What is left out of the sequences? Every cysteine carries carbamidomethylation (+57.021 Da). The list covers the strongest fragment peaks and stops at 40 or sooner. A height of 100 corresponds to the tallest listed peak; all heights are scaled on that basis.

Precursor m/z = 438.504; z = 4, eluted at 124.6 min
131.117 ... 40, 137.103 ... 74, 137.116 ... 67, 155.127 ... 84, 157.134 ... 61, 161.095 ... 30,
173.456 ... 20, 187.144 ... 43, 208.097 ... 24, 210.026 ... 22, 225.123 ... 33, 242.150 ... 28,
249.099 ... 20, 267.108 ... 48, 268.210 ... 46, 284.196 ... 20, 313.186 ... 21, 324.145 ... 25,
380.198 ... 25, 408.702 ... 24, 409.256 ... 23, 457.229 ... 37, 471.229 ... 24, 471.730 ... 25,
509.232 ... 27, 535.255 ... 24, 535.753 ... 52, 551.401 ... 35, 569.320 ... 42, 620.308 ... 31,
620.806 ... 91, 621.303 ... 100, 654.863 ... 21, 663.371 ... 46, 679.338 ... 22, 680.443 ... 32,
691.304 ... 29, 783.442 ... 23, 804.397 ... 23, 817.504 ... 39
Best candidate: LQAIEHELHELGLLK[Label:13C(6)15N(2)]
Estimated probability: 0.99
Modified residues: a heavy SILAC label on K15 | Chemical formula: C73[13C]6H131N19[15N]2O23 | Share of listed intensity explained: 36% | Bond coverage: 8 of 14 | Protein match: Glutaminyl-peptide cyclotransferase (QPCT, Q16769) | Protein positions: 271-285 | Species: Homo sapiens | Measured neutral mass: 1749.987 Da | Order not fixed by the main ion series: L1-Q2, E5-L8, L11-L13
Peak identities: 155.127 = y1 | 268.210 = y2 | 551.401 = y5 | 680.443 = y6 | 817.504 = y7 | 409.256 = y7^2 | 663.371 = y11^2 | 242.150 = b2 | 313.186 = b3 | 137.116 = y1-18 | 654.863 = y11-17^2 | 225.123 = b2-17 | 804.397 = b7-17 | 284.196 = int(LGL) | 509.232 = int(IEHE)

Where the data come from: The sample under study is from Homo sapiens. Sample conditions: strain: HEK293T; material: cells; extract: FLAG pull-down of PP7-tagged RNA. Peptides were generated by digestion with trypsin. Fragmentation by HCD; spectra measured on Orbitrap Fusion.